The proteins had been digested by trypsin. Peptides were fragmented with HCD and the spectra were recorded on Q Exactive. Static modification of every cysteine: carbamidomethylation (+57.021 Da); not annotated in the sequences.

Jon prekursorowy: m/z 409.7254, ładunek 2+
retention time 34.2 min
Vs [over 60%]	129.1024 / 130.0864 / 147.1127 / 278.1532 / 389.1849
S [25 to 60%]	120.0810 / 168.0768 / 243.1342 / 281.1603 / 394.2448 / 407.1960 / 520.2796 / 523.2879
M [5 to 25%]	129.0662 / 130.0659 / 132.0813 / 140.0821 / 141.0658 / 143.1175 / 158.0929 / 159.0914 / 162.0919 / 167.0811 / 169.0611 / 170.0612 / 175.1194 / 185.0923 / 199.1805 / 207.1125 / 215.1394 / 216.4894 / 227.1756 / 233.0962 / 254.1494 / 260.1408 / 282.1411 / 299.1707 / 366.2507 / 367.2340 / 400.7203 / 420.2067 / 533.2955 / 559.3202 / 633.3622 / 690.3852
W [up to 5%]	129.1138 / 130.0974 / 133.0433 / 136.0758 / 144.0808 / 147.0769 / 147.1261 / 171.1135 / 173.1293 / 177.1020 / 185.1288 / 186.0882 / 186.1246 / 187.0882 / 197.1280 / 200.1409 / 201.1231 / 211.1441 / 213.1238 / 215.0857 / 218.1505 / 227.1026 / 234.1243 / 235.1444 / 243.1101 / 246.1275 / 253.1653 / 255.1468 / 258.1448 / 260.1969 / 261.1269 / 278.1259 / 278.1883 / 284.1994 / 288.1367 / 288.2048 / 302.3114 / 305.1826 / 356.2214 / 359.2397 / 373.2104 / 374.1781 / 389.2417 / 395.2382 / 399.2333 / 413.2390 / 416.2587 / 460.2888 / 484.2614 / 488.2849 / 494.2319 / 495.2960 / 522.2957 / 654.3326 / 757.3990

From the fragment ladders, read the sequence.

The precursor m/z of 409.7254 at charge 2+ translates to a neutral mass of 817.436 Da.

y series | from C-terminus | start H2O + H+ (19.018):
y1 147.1127: +128.0949 = K
y2 278.1532: +131.0405 = M
y3 407.1960: +129.0428 = possibly E
y4 520.2796: +113.0836 = L/I
y5 633.3622: +113.0826 = L/I
y6 690.3852: +57.0230 = G
From the last y ion to the whole peptide (MH+): 128.06 = Q

b series read N-terminus first; origin at a proton (1.007):
b2 186.0882: +185.0809 = maybe A + N, or G + Q; order not shown
b3 299.1707: +113.0825 = L/I

So far the sequence reads QGLL<129.0428>MK, with masses in place of the unread parts. L stands for leucine or isoleucine, which have the same mass.

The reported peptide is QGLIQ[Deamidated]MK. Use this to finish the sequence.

Gap 129.0428 -> Q[Deamidated] (129.043)
Its calculated mass is 817.437 Da, and the precursor gives 817.436.

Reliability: 99%
Ion assignments:
ion	m/z
y1-H2O	129.1024
y1-NH3	130.0864
int GL-CO	143.1175
y1	147.1127
a2	158.0929
b2-H2O	168.0768
b2-NH3	169.0611
int GL	171.1135
b2	186.0882
int LI-CO	199.1805
int IQ[Deamidated]-CO	215.1394
int LI	227.1756
int IQ[Deamidated]	243.1342
y2-H2O	260.1408
y2-NH3	261.1269
y2	278.1532
b3-H2O	281.1603
b3-NH3	282.1411
int GLI	284.1994
b3	299.1707
y3-H2O	389.1849
b4-H2O	394.2448
precursor-H2O++	400.7203
y3	407.1960
int GLIQ[Deamidated]	413.2390
y4	520.2796
b5-H2O	523.2879
y5	633.3622
b6-H2O	654.3326
y6	690.3852